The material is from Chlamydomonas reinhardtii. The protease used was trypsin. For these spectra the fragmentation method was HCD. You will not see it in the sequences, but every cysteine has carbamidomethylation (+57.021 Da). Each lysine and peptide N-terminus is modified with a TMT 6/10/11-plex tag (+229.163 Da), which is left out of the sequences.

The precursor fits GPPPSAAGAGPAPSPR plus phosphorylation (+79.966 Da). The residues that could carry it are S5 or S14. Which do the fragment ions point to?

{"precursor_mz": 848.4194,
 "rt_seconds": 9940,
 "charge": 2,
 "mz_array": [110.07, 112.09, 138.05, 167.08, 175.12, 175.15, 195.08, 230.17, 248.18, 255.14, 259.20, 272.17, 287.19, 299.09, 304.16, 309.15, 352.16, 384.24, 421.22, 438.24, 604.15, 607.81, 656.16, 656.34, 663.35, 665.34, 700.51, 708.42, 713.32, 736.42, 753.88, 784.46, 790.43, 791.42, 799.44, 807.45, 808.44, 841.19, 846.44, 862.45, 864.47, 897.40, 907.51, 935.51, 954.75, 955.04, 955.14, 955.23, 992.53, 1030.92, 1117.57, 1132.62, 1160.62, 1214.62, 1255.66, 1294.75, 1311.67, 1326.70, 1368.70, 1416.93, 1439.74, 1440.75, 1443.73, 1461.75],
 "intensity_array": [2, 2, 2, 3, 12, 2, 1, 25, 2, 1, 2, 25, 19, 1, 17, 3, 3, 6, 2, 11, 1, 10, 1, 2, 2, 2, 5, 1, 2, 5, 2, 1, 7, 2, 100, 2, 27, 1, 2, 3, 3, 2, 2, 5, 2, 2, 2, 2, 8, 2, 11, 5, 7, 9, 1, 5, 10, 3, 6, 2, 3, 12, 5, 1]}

The residue carrying it is S14: GPPPSAAGAGPAPS[+79.9663]PR. S14 fits b6+ at 736.42, b10+ at 992.53 and b12+ at 1160.62; the alternative, S5, fails to.

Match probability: 0.90
Explained peaks: parent-H3PO4++ 799.44 | whole tag 230.17 | y2+ 272.17 | b1+ 287.19 | y1+ 175.12 | y13-H3PO4+ 1117.57 | y4-H3PO4+ 438.24 | y14-H3PO4++ 607.81 | y15-H3PO4+ 1311.67 | y14-H3PO4+ 1214.62 | b10+ 992.53 | b12+ 1160.62 | b2+ 384.24 | b6+ 736.42 | b9+ 935.51 | a12+ 1132.62 | b8+ 864.47 | y10-H3PO4+ 862.45 | b14-H3PO4+ 1326.70 | y15-H3PO4++ 656.34 | y7-H3PO4+ 663.35 | a1+ 259.20 | b7+ 807.45 | a9+ 907.51 | y9-H3PO4+ 791.42 | imm. R-NH3 112.09 | y2-NH3+ 255.14 | a6+ 708.42